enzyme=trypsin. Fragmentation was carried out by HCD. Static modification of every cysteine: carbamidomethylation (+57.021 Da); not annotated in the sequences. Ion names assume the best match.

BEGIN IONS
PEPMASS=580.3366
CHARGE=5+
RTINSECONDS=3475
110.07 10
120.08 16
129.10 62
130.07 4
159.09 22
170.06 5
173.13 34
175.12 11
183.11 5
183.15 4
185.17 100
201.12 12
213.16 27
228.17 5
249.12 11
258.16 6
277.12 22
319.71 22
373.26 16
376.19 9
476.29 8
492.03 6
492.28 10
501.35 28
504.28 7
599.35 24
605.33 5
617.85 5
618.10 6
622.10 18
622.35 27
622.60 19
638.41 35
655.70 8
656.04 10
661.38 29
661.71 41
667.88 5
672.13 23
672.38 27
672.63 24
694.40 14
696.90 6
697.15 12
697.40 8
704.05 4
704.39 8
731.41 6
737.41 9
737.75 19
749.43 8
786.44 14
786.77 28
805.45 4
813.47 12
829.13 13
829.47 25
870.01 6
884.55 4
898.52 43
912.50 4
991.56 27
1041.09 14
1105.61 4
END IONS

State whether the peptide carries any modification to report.
No modification to report.

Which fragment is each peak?
110.07 (imm. H) | 120.08 (imm. F) | 159.09 (imm. W) | 173.13 (int(VT-CO)) | 175.12 (y_1) | 183.11 (int(VT-H2O)) | 185.17 (a_2) | 201.12 (int(VT)) | 213.16 (b_2) | 228.17 (int(VK)) | 249.12 (int(FE-CO)) | 277.12 (int(FE)) | 319.71 (y_5²⁺) | 373.26 (y_3) | 376.19 (int(FEV)) | 476.29 (int(TVKF)) | 501.35 (y_4) | 504.28 (int(VKFE)) | 599.35 (y_15³⁺) | 638.41 (y_5) | 661.38 (y_16³⁺) | 661.71 (y_16³⁺ 13C) | 694.40 (y_17³⁺) | 737.41 (y_18³⁺) | 737.75 (y_18³⁺ 13C) | 749.43 (y_12²⁺) | 786.44 (y_19³⁺) | 786.77 (y_19³⁺ 13C) | 813.47 (y_13²⁺) | 829.13 (y_20³⁺) | 829.47 (b_14²⁺) | 870.01 (y_14²⁺) | 884.55 (y_7) | 898.52 (y_15²⁺) | 991.56 (y_16²⁺) | 1041.09 (y_17²⁺) | 1105.61 (y_18²⁺)

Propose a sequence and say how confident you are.
LVTVKFEVWGLQTRVEQFVHKVVR [0.99]

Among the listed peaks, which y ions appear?
y1, y3, y4, y5, y7, y12, y13, y14, y15, y16, y17, y18, y19 and y20.